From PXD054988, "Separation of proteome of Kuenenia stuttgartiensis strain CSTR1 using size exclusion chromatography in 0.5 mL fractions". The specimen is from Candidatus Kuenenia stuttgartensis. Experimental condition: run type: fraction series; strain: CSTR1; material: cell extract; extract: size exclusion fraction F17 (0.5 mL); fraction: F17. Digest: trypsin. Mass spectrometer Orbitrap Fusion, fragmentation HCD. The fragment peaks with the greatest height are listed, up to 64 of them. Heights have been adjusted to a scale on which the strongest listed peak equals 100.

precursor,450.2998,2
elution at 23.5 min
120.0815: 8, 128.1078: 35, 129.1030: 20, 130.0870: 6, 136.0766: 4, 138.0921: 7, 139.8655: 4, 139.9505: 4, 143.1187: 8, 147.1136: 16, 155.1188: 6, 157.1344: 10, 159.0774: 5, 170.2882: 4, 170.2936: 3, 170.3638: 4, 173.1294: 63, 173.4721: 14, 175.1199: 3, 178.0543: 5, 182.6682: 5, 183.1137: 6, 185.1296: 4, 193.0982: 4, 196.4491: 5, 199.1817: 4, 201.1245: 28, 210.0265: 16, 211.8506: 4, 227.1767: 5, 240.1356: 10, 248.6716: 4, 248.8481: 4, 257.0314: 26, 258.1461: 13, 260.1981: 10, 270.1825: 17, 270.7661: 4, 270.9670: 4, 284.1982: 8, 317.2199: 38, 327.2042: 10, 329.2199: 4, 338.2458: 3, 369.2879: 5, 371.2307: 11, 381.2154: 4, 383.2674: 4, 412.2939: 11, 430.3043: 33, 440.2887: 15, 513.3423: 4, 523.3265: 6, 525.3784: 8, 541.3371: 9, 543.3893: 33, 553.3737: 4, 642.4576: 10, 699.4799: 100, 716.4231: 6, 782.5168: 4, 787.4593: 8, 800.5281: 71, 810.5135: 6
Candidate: VTGVLLGIK - 99%
Modifications: none
From protein: Methylthioribose-1-phosphate isomerase (mtnA, A0A2C9CD35)
Position in protein: 59-67
Protein's organism: Kuenenia stuttgartiensis
Neutral mass: 898.585 Da
Peak identities: {"147.1136": "y1 +K", "260.1981": "y2 +I", "317.2199": "y3 +G", "430.3043": "y4 +L", "543.3893": "y5 +L", "642.4576": "y6 +V", "699.4799": "y7 +G", "800.5281": "y8 +T", "201.1245": "b2 +VT", "258.1461": "b3 +G", "129.1030": "y1-H2O", "130.0870": "y1-NH3", "412.2939": "y4-H2O", "782.5168": "y8-H2O", "183.1137": "b2-H2O", "240.1356": "b3-H2O", "173.1294": "a2", "159.0774": "internal TG", "199.1817": "internal LL-CO", "227.1767": "internal LL", "270.1825": "internal GVL", "284.1982": "internal LLG", "371.2307": "internal TGVL", "383.2674": "internal GVLL"}